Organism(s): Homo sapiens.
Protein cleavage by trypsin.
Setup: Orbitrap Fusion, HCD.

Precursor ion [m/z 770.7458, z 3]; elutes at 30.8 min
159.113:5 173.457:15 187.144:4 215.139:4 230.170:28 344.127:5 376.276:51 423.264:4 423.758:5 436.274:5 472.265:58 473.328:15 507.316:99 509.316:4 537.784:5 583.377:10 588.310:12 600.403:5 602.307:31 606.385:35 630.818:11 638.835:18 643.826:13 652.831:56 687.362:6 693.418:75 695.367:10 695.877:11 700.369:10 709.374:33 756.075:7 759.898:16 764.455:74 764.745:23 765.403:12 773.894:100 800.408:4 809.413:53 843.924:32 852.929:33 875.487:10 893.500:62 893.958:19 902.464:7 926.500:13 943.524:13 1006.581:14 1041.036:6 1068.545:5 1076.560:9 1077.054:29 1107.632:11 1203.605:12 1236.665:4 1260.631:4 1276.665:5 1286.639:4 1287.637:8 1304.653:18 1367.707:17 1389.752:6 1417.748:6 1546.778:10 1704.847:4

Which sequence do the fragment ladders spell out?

For precursor m/z 770.7458 and charge 3+: neutral mass 2309.216 Da.

Start at 19.018 (water plus a proton) and follow the y series from the C-terminus:
y1 376.276: +357.258 = K(+229.16)
y2 507.316: +131.040 = M
y3 606.385: +99.069 = V
y4 693.418: +87.033 = S
y5 764.455: +71.037 = A
y6 893.500: +129.045 = E
y7 1006.581: +113.081 = L/I
y8 1107.632: +101.051 = T
y9 1236.665: +129.033 = E
y10 1367.707: +131.042 = M
The whole peptide (MH+) lies 942.52 above the last y ion, matching a gap that this step does not resolve

b-ion series, N-terminus onward, starting at 1.007 (a proton):
b 600.403: +599.396 = a gap that this step does not resolve
b 943.524: +343.121 = a gap that this step does not resolve
b 1203.605: +260.081 = maybe E + M; order not shown
b 1304.653: +101.048 = T
b 1417.748: +113.095 = L/I
b 1546.778: +129.030 = E
b 1704.847: +158.069 = maybe A + S, or G + T; order not shown
(MH+ - H2O) less the final b ion: 587.37 = a gap that this step does not resolve

So far the sequence reads [gap 599.396][gap 343.121]METLEASVMK[TMT6plex], with masses in place of the unread parts. L = Leu or Ile.

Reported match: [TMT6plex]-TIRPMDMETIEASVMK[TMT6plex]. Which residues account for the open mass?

The gap of 599.396 is [TMT6plex]-TIR, calculated 599.396.
The gap of 343.121 is PMD, calculated 343.120.
Peptide mass: 2309.220 Da (calculated).

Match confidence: 99%
Identified fragments: 773.894 b11^2, 507.316 y2, 693.418 y4, 764.455 y5, 893.500 y6, 472.265 b6^2, 652.831 b9^2, 809.413 b12^2, 376.276 y1, 606.385 y3, 709.374 b10^2, 852.929 b13^2, 843.924 b13-H2O^2, 602.307 b8^2, 230.170 tag ion, 764.745 parent-H2O^3, 893.958 b14-NH3^2, 1304.653 b9, 1367.707 y10, 1006.581 y7, 943.524 b6, 643.826 b9-H2O^2, 926.500 b6-NH3, 1203.605 b8, 1107.632 y8, 700.369 b10-H2O^2, 1546.778 b11, 583.377 b3-NH3, 875.487 y6-H2O, 1287.637 b9-NH3, 902.464 b14^2, 1417.748 b10, 1389.752 a10, 344.127 int(PMD), 1276.665 a9, 537.784 b7^2, 600.403 b3, 215.139 int(TI), 1704.847 b13, 187.144 int(TI-CO), 1286.639 b9-H2O, 1236.665 y9, 800.408 b12-H2O^2